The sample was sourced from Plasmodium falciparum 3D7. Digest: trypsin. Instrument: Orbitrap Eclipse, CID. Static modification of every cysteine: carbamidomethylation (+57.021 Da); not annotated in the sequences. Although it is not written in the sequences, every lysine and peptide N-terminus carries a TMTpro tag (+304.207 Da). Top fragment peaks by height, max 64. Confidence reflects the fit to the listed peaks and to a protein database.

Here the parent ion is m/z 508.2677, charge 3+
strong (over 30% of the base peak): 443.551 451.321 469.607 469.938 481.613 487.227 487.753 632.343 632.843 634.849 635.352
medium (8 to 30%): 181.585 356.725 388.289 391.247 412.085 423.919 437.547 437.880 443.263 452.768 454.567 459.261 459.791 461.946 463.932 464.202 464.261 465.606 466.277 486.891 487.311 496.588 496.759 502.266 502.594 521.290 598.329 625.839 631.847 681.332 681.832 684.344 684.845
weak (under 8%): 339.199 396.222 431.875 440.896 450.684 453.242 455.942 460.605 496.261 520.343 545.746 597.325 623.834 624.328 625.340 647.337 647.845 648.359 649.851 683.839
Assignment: SERNNS[+79.9663]K (prob. 90%)
PTMs: phosphorylation on S6
Theoretical neutral mass: 1521.7798 Da
Share of listed intensity explained: 13%
Taxon: Plasmodium falciparum
Observed mass: 1521.781 Da
Residues whose order the peaks leave open: S1-E2
Fragment assignments:
451.321 → y1
521.290 → b2
339.199 → b3 2+
396.222 → b4 2+
453.242 → b5 2+
520.343 → y2-H3PO4
452.768 → y5-H3PO4 2+
487.753 → b6-H3PO4 2+
502.266 → parent-H2O 3+
502.594 → parent-NH3 3+